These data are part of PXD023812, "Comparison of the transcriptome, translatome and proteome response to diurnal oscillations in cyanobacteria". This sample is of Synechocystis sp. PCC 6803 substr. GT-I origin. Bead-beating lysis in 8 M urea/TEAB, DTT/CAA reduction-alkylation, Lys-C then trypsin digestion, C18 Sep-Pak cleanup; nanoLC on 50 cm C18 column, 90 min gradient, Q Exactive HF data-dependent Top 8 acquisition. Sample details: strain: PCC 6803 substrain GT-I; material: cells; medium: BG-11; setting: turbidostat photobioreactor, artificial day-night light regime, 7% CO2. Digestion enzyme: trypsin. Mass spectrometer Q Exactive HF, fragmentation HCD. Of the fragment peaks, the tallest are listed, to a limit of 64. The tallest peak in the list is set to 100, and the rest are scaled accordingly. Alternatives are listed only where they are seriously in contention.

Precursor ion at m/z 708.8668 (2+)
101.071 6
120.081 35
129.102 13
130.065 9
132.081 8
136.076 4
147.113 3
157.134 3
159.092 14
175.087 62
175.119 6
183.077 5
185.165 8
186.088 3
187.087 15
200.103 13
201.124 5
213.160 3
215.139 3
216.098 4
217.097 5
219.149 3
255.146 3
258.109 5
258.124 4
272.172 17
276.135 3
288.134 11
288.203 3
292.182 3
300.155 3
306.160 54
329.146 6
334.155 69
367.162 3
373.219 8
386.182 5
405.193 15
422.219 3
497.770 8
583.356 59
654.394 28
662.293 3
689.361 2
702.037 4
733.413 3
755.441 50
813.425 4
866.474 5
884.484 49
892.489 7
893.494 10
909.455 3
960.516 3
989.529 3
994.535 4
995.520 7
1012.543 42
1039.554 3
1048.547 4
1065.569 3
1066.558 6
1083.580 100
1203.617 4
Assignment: FWAQETAPLTPR
Reliability: confident
Close rivals: nothing close
Mods: none; Elemental formula: C66H97N17O18; Error: -0.5 ppm; Share of listed intensity explained: 73%; Organism: Synechocystis sp.; Measured neutral mass: 1415.719 Da; Order not fixed by the main ion series: F1-W2, P8-L9
Matched peaks:
- 101.071: immonium Q
- 120.081: immonium F
- 159.092: immonium W
- 175.119: y1
- 200.103: int AQ
- 215.139: int LT
- 255.146: y2-17
- 258.109: int QE
- 258.124: int WA
- 272.172: y2
- 306.160: a2
- 329.146: int AQE
- 334.155: b2
- 373.219: y3
- 386.182: int WAQ
- 405.193: b3
- 497.770: y9-18(2+)
- 583.356: y5
- 654.394: y6
- 662.293: b5
- 755.441: y7
- 866.474: y8-18
- 884.484: y8
- 994.535: y9-18
- 995.520: y9-17
- 1012.543: y9
- 1065.569: y10-18
- 1066.558: y10-17
- 1083.580: y10